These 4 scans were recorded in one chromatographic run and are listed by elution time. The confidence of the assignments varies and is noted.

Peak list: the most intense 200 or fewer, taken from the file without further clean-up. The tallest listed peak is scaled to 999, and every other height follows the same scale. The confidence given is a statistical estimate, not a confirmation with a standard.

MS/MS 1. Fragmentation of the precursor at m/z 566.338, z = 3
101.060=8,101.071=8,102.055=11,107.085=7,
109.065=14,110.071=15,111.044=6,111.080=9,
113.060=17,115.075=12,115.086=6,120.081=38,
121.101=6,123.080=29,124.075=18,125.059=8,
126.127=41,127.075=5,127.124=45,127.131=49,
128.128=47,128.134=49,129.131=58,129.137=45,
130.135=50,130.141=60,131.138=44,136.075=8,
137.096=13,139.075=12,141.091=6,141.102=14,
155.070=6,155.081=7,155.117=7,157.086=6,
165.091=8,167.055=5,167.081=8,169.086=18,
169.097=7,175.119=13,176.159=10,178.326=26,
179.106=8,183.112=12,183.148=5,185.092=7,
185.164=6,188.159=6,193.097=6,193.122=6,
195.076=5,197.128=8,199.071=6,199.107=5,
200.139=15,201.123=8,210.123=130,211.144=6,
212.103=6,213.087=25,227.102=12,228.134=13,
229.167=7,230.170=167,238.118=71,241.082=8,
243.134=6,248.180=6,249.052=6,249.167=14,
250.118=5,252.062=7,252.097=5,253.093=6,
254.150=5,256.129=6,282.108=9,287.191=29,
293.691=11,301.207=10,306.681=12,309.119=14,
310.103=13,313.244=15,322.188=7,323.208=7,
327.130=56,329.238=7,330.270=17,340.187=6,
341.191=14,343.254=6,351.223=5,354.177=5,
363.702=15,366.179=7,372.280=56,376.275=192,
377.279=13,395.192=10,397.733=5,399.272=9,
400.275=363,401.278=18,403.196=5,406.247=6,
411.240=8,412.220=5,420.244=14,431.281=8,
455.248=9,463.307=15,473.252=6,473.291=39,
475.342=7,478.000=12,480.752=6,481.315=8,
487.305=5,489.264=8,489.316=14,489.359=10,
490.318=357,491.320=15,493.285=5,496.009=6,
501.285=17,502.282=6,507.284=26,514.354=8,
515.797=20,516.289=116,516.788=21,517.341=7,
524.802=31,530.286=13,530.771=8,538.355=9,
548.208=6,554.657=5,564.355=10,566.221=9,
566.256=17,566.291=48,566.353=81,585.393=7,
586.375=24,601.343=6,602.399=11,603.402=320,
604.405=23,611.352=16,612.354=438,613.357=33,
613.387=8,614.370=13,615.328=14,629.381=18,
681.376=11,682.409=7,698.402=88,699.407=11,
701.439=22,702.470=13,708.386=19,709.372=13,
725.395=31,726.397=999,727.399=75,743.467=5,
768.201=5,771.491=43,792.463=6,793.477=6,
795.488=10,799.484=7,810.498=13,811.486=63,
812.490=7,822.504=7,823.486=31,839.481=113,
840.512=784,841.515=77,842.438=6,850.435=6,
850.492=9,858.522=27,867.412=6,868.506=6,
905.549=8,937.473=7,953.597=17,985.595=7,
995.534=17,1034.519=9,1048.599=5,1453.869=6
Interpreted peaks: reporter at 126.127, reporter at 127.124, reporter at 127.131, reporter at 128.128, reporter at 128.134, reporter at 129.131, reporter at 129.137, reporter at 130.135, reporter at 130.141, reporter at 131.138, internal-S(-18.01)V-CO at 141.102, internal-S(-18.01)V at 169.097, internal-IS-H2O at 183.112, internal-LP-CO at 183.148, internal-PD-CO at 185.092, internal-NI-CO at 200.139, internal-IS at 201.123, internal-LP at 211.144, internal-PD at 213.087, internal-NI at 228.134, tag ion at 230.170, internal-SS(-18.01)V-H2O at 238.118, internal-SS(-18.01)V at 256.129, b1 at 287.191, y3-NH3^2+ at 293.691, internal-PDN at 327.130, a2 at 372.280, y1 at 376.275, y1 isotope at 377.279, b2 at 400.275, b2 isotope at 401.278, y2-NH3 at 473.291, y2 at 490.318, y2 isotope at 491.320, y3-H2O at 585.393, y3-NH3 at 586.375, y3 at 603.402, y3 isotope at 604.405, b4 at 612.354, b4 isotope at 613.357, a5 at 698.402, a5 isotope at 699.407, y4 at 702.470, b5-H2O at 708.386, b5-NH3 at 709.372, b5 at 726.397, b5 isotope at 727.399, y5 at 771.491, a6 at 811.486, a6 isotope at 812.490, b6 at 839.481, y6-H2O at 840.512, y6-H2O isotope at 841.515, y6 at 858.522, y7-H2O at 953.597, b8 at 995.534
Sequence: (+229.16)-GLPDNISS(-18.01)VLNK(+229.16)
Probability: 80%
Not ruled out: (+229.16)-GLPDNIS(-18.01)SVLNK(+229.16) 10%
The site of the modification is ambiguous.

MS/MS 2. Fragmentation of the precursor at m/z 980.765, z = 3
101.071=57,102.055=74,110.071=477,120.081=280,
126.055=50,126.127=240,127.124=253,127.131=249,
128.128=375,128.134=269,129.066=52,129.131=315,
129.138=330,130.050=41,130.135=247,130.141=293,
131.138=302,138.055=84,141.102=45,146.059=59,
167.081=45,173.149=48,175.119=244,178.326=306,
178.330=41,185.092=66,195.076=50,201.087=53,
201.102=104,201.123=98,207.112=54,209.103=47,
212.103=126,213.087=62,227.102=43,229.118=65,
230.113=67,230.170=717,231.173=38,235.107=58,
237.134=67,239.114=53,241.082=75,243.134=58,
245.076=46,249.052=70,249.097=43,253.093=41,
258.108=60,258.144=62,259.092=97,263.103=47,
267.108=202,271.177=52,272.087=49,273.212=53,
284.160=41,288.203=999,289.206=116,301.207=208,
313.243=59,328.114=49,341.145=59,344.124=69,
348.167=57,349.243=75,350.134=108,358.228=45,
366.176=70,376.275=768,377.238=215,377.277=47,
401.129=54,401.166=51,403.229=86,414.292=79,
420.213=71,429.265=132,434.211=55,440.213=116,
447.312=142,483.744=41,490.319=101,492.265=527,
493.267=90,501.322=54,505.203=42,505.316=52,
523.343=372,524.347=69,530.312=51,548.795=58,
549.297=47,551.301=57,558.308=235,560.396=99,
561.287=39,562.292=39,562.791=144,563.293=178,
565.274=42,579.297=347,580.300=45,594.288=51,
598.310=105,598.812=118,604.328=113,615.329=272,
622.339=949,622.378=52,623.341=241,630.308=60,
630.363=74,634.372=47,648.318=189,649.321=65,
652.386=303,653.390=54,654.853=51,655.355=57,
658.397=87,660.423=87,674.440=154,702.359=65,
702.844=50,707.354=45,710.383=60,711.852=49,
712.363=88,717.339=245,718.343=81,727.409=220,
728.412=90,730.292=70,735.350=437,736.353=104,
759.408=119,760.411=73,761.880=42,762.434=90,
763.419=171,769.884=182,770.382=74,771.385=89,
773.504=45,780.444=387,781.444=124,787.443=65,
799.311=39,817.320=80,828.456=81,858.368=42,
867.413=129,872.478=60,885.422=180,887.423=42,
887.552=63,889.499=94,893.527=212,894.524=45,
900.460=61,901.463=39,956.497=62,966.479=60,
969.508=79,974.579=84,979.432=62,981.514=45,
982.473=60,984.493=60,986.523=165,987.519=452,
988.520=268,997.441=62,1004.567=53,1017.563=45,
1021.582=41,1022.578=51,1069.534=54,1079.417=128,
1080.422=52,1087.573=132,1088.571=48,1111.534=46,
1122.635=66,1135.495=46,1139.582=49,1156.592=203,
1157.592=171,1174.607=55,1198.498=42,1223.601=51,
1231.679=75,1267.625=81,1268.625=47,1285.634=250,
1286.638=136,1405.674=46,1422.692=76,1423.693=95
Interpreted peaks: imm(E) at 102.055, imm(H) at 110.071, imm(F) at 120.081, reporter at 126.127, reporter at 127.124, reporter at 127.131, reporter at 128.128, reporter at 128.134, reporter at 129.131, reporter at 129.138, reporter at 130.135, reporter at 130.141, reporter at 131.138, y1 at 175.119, tag ion at 230.170, tag ion isotope at 231.173, y2-NH3 at 271.177, y2 at 288.203, y2 isotope at 289.206, internal-EVH-H2O at 348.167, a1 at 349.243, internal-SFD at 350.134, internal-EVH at 366.176, b1 at 377.238, y3 at 403.229, internal-PNID at 440.213, b2 at 492.265, b2 isotope at 493.267, a3 at 551.301, b3-H2O at 561.287, b3-H2O isotope at 562.292, b3-H2O 2nd isotope at 563.293, b3 at 579.297, b3 isotope at 580.300, y6-NH3 at 710.383, y13-H3PO4^2+ at 711.852, y6 at 727.409, y6 isotope at 728.412, y7 at 828.456, y9-NH3 at 969.508, y9 at 986.523, y9 isotope at 987.519, y9 2nd isotope at 988.520, y10 at 1087.573, y10 isotope at 1088.571, y11-H3PO4 at 1156.592, y11-H3PO4 isotope at 1157.592, y12-H3PO4 at 1285.634, y12-H3PO4 isotope at 1286.638, y13-H3PO4 at 1422.692, y13-H3PO4 isotope at 1423.693
Sequence: (+229.16)-FDSC(+45.99)SFDLEVHES(+79.97)TGTTPNIDIR at M+2
Probability: 90%
Not ruled out: (+229.16)-FDSC(+45.99)S(+79.97)FDLEVHESTGTTPNIDIR at M+2 5%
The site of the modification is ambiguous.
Elemental formula: C119[13C]4H190N30[15N]O46PS2; Bond coverage: 10 of 22; Order taken from the database: C4-S13, G15-T16, P18-I20

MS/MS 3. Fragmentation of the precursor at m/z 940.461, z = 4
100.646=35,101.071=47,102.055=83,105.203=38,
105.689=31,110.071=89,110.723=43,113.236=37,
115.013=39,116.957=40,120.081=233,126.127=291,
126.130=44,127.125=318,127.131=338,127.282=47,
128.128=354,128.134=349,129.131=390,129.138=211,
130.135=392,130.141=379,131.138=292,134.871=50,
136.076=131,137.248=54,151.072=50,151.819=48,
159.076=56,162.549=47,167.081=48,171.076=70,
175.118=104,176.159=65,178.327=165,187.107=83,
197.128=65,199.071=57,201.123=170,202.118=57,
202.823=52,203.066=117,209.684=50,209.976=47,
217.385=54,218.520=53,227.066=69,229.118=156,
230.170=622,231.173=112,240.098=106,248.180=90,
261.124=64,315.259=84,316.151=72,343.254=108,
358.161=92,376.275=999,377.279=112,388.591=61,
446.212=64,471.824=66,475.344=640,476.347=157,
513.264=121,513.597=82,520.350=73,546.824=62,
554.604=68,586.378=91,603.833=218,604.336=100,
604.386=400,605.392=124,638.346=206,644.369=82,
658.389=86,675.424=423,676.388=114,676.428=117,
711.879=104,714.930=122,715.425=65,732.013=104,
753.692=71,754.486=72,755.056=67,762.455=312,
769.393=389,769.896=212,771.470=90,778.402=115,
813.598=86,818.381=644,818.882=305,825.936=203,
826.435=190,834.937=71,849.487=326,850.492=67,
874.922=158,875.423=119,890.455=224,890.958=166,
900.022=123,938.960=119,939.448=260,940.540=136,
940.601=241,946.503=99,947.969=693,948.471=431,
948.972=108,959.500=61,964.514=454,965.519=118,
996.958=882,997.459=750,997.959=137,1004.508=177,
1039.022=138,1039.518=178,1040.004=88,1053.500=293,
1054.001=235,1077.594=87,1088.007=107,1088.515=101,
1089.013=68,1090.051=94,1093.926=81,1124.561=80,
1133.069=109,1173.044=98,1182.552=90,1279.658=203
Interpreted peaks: imm(E) at 102.055, imm(F) at 120.081, reporter at 126.127, reporter at 126.130, reporter at 127.125, reporter at 127.131, reporter at 128.128, reporter at 128.134, reporter at 129.131, reporter at 129.138, reporter at 130.135, reporter at 130.141, reporter at 131.138, internal-SA at 159.076, internal-SV at 187.107, internal-LS at 201.123, internal-SN(+0.98) at 203.066, internal-DL at 229.118, tag ion at 230.170, tag ion isotope at 231.173, a1 at 315.259, internal-DLS at 316.151, b1 at 343.254, internal-DLE at 358.161, y1 at 376.275, y1 isotope at 377.279, b4^2+ at 471.824, y2 at 475.344, y2 isotope at 476.347, y3-H2O at 586.378, b6^2+ at 603.833, b6^2+ isotope at 604.336, y3 at 604.386, y3 isotope at 605.392, b7-H3PO4^2+ at 638.346, y4 at 675.424, y4 isotope at 676.428, b8-H3PO4^2+ at 711.879, y5 at 762.455, b9-H3PO4^2+ at 769.393, b9-H3PO4^2+ isotope at 769.896, b3 at 813.598, b9^2+ at 818.381, b9^2+ isotope at 818.882, b10-H3PO4^2+ at 825.936, b10-H3PO4^2+ isotope at 826.435, y6 at 849.487, y6 isotope at 850.492, b10^2+ at 874.922, b10^2+ isotope at 875.423, b11-H3PO4^2+ at 890.455, b11-H3PO4^2+ isotope at 890.958, y7-H2O at 946.503, b12-H3PO4^2+ at 947.969, b12-H3PO4^2+ isotope at 948.471, b12-H3PO4^2+ 2nd isotope at 948.972, y7 at 964.514, y7 isotope at 965.519, b12^2+ at 996.958, b12^2+ isotope at 997.459, b12^2+ 2nd isotope at 997.959, b13-H3PO4^2+ at 1004.508, b13^2+ at 1053.500, b13^2+ isotope at 1054.001, y8 at 1077.594, b14-H2O^2+ at 1088.007, b14-H2O^2+ isotope at 1088.515, b14-H2O^2+ 2nd isotope at 1089.013, b16-NH3^2+ at 1182.552, y10 at 1279.658
Sequence: (+229.16)-ILK(+229.16)EC(+45.99)DS(+79.97)FDLEDLSTSVSN(+0.98)IDSSAEVK(+229.16)
Probability: 85%
Not ruled out: (+229.16)-ILK(+229.16)EC(+45.99)DS(+79.97)FDLEDLSTSVSNIDSSAEVK(+229.16) at M+1 5%
A deamidated peptide is hard to tell from a heavier isotope of the unmodified one.
Elemental formula: C149[13C]12H264N32[15N]3O60PS2; Bond coverage: 17 of 26; Order taken from the database: L2-K3, C5-D6, S7-D9, E11-D12, S14-V17, S18-N19

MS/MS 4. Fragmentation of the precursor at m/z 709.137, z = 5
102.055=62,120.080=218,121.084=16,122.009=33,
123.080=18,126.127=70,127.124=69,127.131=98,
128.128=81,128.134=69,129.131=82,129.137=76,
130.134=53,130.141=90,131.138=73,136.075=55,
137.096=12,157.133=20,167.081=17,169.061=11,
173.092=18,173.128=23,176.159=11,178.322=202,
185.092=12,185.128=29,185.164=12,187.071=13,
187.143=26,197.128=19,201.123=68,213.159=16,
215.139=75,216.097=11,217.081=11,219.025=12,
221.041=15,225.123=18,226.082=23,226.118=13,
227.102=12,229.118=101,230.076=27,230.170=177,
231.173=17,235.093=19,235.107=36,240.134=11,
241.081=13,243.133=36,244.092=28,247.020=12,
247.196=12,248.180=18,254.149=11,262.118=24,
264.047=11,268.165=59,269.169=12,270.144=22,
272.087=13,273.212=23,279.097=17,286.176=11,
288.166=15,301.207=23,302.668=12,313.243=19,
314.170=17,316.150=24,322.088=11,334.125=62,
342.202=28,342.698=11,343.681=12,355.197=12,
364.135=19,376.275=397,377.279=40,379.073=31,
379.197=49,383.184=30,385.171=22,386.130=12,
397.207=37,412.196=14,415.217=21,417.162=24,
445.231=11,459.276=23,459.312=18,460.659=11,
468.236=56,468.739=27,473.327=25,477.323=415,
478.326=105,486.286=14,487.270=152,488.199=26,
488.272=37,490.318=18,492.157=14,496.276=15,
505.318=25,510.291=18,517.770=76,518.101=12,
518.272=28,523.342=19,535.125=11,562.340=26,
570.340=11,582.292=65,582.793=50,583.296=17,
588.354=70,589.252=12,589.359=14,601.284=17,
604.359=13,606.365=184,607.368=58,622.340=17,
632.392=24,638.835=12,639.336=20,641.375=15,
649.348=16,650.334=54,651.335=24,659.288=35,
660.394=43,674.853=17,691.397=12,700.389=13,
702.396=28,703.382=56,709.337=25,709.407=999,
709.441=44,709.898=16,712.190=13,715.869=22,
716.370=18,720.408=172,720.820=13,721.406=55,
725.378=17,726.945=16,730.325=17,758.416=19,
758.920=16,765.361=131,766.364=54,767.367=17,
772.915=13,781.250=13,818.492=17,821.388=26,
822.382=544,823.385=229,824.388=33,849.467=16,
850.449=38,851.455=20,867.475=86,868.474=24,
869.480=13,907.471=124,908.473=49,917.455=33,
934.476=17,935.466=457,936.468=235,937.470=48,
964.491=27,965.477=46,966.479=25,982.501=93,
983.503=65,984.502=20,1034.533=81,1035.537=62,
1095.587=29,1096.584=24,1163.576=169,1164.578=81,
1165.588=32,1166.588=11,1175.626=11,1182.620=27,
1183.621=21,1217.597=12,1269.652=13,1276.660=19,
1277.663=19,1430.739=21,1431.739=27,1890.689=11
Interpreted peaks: imm(E) at 102.055, imm(F) at 120.080, imm(F) isotope at 121.084, reporter at 126.127, reporter at 127.124, reporter at 127.131, reporter at 128.128, reporter at 128.134, reporter at 129.131, reporter at 129.137, reporter at 130.134, reporter at 130.141, reporter at 131.138, imm(Y) at 136.075, internal-LA-CO at 157.133, internal-AT at 173.092, internal-SL-CO at 173.128, internal-LA at 185.128, internal-LV-CO at 185.164, internal-GQ(+0.98) at 187.071, internal-TI-CO at 187.143, internal-TI-H2O at 197.128, internal-SL at 201.123, internal-LV at 213.159, internal-TI at 215.139, internal-NE-CO at 216.097, internal-C(+45.99)A at 221.041, internal-EL-H2O at 225.123, internal-NE-H2O at 226.082, internal-VE at 229.118, internal-ND at 230.076, tag ion at 230.170, tag ion isotope at 231.173, internal-EL at 243.133, internal-NE at 244.092, internal-FN at 262.118, internal-C(+45.99)N at 264.047, internal-LAT-H2O at 268.165, internal-LAT-H2O isotope at 269.169, a1 at 273.212, internal-YD at 279.097, internal-LAT at 286.176, b1 at 301.207, internal-ELA at 314.170, internal-SLD at 316.150, internal-IC(+45.99)A at 334.125, internal-LVE at 342.202, internal-TIC(+45.99) at 364.135, y1 at 376.275, y1 isotope at 377.279, internal-C(+45.99)ND at 379.073, internal-ELAT at 415.217, a3 at 459.276, y2-H2O at 459.312, y2 at 477.323, y2 isotope at 478.326, b3 at 487.270, b3 isotope at 488.272, internal-LC(+45.99)ND at 492.157, y3-H2O at 588.354, y3-H2O isotope at 589.359, y3 at 606.365, y3 isotope at 607.368, a4 at 622.340, b4 at 650.334, b4 isotope at 651.335, y4-H2O at 702.396, y4-NH3 at 703.382, y4 at 720.408, y4 isotope at 721.406, b5 at 765.361, b5 isotope at 766.364, b5 2nd isotope at 767.367, b6 at 822.382, b6 isotope at 823.385, b6 2nd isotope at 824.388, y5-H2O at 849.467, y5-NH3 at 850.449, y5-NH3 isotope at 851.455, y5 at 867.475, y5 isotope at 868.474, y5 2nd isotope at 869.480, a7 at 907.471, a7 isotope at 908.473, b7-H2O at 917.455, b7 at 935.466, b7 isotope at 936.468, b7 2nd isotope at 937.470, y6-H2O at 964.491, y6-NH3 at 965.477, y6-NH3 isotope at 966.479, y6 at 982.501, y6 isotope at 983.503, y6 2nd isotope at 984.502, b8 at 1034.533, b8 isotope at 1035.537, y7 at 1095.587, y7 isotope at 1096.584, b9 at 1163.576, b9 isotope at 1164.578, b9 2nd isotope at 1165.588, b9 3rd isotope at 1166.588, y8 at 1182.620, y8 isotope at 1183.621, y9 at 1269.652, b10 at 1276.660, b10 isotope at 1277.663, b12-H2O at 1430.739, b12-H2O isotope at 1431.739
Sequence: (+229.16)-AGQ(+0.98)YDGLVELATIC(+45.99)ALC(+45.99)NDSSLDFNETK(+229.16)
Probability: 95%
Elemental formula: C145[13C]8H243N33[15N]2O52S4; Bond coverage: 18 of 27; Order taken from the database: G2-Q3, A11-D19

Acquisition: The sample is from Mus musculus. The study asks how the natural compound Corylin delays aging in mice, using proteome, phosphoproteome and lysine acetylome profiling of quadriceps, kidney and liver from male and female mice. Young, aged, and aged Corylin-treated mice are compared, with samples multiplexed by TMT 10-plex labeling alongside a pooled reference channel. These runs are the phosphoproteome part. Experimental condition: strain: C57BL/6J; material: quadriceps muscle; extract: TiO2 phosphopeptide enrichment (acetyl-lysine flow-through); sex: female; mixed groups: young, aged, aged + Corylin, pooled reference. The digest was prepared with trypsin. The instrument in this experiment was Orbitrap Fusion Lumos.